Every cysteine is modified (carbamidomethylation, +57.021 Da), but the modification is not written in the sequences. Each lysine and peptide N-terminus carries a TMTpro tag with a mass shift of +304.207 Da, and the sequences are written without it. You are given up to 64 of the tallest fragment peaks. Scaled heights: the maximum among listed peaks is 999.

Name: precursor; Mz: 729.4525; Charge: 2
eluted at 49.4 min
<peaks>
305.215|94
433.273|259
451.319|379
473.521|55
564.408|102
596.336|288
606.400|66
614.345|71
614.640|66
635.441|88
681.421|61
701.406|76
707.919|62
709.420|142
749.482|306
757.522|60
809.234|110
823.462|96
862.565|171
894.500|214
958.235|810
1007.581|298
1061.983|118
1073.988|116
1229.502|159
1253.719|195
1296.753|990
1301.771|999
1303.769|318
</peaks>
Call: QYINAIK [tentative]; GAYLNALK [tentative]
Fragment ions for the first candidate: 451.32: y1, 564.41: y2, 635.44: y3, 749.48: y4, 862.57: y5, 433.27: b1, 596.34: b2, 709.42: b3, 823.46: b4, 894.50: b5, 1007.58: b6, 681.42: a3, 305.22: whole tag

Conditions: This sample is of Homo sapiens origin. The sample: run type: fraction series; extract: whole proteome (no phospho-enrichment); tmt channels: vehicle (DMSO) or ALK inhibitor (AL1), monoculture or coculture with fibroblasts, 4 replicates each; fraction: 21. The protein sample was treated with trypsin for digestion. MS used: Q Exactive.